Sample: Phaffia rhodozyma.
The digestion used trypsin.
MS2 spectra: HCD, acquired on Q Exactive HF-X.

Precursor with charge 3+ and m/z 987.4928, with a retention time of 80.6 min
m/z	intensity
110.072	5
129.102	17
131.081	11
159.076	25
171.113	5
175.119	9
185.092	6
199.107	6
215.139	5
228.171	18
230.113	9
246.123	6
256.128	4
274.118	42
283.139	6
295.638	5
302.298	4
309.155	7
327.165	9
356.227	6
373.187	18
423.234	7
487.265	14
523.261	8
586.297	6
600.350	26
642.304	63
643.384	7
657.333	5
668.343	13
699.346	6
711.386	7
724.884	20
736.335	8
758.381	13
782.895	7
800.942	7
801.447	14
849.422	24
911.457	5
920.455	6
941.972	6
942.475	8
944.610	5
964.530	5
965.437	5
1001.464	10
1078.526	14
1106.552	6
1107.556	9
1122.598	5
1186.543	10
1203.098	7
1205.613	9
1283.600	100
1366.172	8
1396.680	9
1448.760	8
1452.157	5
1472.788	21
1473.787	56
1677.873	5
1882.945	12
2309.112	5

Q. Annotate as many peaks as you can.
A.
mz,ion
175.119,y1
423.234,y3
586.297,y4
657.333,y5
758.381,y6
1001.464,y8
1186.543,y10
1283.600,y11
642.304,y11 2+
1396.680,y12
1882.945,y15
941.972,y15 2+
1203.098,y21 2+
1366.172,y24 2+
159.076,b2
230.113,b3
327.165,b4
965.437,b11
1078.526,b12
782.895,b15 2+
1677.873,b16
309.155,b4-H2O
131.081,a2
171.113,int(PT-CO)
199.107,int(PT)
283.139,int(PGQ)
356.227,int(K(+114.04)I)
487.265,int(PFK(+114.04))
600.350,int(IPFK(+114.04))
110.072,imm H
942.475,y15 2+ isotope

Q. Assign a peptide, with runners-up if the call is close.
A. SAAPTQSAGGHIPFK(+114.04)IPGQNETAYTFR (99%)

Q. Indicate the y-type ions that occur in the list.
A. y1, y3, y4, y5, y6, y8, y10, y11, y12, y15, y21 and y24.

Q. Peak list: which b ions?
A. b2, b3, b4, b11, b12, b15 and b16.

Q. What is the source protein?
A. Cytoplasm protein (A0A0F7SJK3), residues 359 to 385.